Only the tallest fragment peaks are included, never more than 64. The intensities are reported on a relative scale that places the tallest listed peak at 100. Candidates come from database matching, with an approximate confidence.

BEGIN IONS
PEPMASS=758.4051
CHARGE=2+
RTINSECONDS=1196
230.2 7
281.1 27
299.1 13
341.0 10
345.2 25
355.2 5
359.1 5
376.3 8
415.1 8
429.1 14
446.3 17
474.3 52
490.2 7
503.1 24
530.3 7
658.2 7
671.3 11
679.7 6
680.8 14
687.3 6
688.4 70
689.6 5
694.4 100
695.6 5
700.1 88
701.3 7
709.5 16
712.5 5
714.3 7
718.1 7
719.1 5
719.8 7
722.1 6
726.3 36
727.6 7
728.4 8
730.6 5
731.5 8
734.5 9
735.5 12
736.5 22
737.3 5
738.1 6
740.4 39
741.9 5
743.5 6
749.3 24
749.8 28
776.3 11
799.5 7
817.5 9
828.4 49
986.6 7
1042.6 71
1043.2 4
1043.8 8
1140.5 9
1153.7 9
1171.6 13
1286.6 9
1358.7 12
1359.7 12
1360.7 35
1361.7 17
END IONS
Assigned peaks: 345.2 -> b1, 376.3 -> y1, 446.3 -> a2, 474.3 -> b2, 490.2 -> y2, 671.3 -> a4 or y4-NH3, 688.4 -> y4, 689.6 -> y4 isotope, 749.3 -> parent-H2O^2, 799.5 -> y5-H2O, 817.5 -> y5, 828.4 -> b5, 1042.6 -> y7, 1140.5 -> b8, 1153.7 -> y8-H2O, 1171.6 -> y8
Assignment: [TMT6plex]-DEPQEPTNK[TMT6plex]
Assignment confidence: 99%
Modifications: a TMT 6/10/11-plex tag on the N-terminus and a TMT 6/10/11-plex tag on K9 | Chemical formula: C59[13C]8H108N14[15N]2O23 | Backbone bonds with an ion: 6 of 8 | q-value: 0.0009 | Source protein: Nucleoprotein TPR (Tpr, F6ZDS4) | Residues: 1699-1707

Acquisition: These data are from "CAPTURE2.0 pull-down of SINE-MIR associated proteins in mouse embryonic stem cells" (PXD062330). organism=Mus musculus. Recorded for this sample: strain: embryonic stem cells; material: cells; extract: CAPTURE2.0 biotin pull-down (biotinylated dCas9 with MIR-targeting sgRNAs). Proteins were cut into peptides with trypsin. Instrument: Orbitrap Eclipse, CID. The fragment scans are low resolution (about ±0.5 m/z).